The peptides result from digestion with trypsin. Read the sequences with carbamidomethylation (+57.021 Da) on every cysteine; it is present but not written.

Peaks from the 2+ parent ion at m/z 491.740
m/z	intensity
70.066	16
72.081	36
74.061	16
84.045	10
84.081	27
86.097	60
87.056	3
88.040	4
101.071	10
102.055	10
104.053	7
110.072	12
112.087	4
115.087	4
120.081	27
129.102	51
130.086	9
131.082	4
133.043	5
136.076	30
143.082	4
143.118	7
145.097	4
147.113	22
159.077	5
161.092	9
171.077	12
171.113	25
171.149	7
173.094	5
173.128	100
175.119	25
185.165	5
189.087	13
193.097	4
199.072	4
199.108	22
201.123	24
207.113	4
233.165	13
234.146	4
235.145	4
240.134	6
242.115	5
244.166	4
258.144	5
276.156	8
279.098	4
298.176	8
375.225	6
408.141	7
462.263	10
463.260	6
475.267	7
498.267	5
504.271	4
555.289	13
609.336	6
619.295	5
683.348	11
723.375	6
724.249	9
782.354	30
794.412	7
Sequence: TVYDEVEK
Estimated confidence: very strong, 99%
Mods: none; Formula: C43H67N9O17; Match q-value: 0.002; Precursor neutral mass: 981.465 Da; Order not shown by the fragments: T1-V2
Annotated peaks: 72.081 immonium V; 74.061 a1; 84.045 immonium E-H2O; 84.081 immonium K-NH3; 88.040 immonium D; 102.055 immonium E; 129.102 y1-H2O; 130.086 y1-NH3; 136.076 immonium Y; 147.113 y1; 173.128 a2; 201.123 b2; 258.144 y2-H2O; 276.156 y2; 375.225 y3; 408.141 internal-YDE; 504.271 y4; 619.295 y5; 782.354 y6